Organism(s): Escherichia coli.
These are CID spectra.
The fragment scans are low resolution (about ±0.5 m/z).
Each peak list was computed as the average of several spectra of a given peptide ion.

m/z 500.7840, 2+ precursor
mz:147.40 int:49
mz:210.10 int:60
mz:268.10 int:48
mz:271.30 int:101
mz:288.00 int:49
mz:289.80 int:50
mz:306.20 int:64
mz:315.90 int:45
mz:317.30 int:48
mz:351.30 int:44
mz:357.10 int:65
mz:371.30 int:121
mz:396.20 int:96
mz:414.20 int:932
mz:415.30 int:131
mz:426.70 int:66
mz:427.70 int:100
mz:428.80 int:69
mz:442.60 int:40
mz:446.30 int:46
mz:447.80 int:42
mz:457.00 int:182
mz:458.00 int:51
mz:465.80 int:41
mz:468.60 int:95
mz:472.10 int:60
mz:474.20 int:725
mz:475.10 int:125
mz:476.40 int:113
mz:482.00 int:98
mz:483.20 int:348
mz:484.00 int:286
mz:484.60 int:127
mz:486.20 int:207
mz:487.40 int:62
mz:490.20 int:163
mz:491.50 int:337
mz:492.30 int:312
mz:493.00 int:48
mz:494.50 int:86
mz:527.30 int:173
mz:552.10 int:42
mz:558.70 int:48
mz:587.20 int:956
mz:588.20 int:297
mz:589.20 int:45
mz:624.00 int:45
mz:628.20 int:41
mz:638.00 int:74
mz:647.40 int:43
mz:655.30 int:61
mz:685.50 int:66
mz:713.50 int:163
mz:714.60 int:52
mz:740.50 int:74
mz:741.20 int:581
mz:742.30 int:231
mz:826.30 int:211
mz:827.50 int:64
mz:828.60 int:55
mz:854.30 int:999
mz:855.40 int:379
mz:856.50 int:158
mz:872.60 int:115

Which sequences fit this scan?
* MRGEIPGLK [99%]

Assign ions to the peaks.
| m/z | ion |
|---|---|
| 414.20 | y4+ |
| 527.30 | y5+ |
| 713.50 | y7+ |
| 288.00 | b2+ |
| 474.20 | b4+ |
| 587.20 | b5+ |
| 741.20 | b7+ |
| 371.30 | b7++ |
| 854.30 | b8+ |
| 427.70 | b8++ |
| 396.20 | y4-H2O+ |
| 491.50 | p-H2O++ |
| 415.30 | y4+ iso1 |
| 475.10 | b4+ iso1 |
| 588.20 | b5+ iso1 |
| 714.60 | y7+ iso1 |
| 742.30 | b7+ iso1 |
| 855.40 | b8+ iso1 |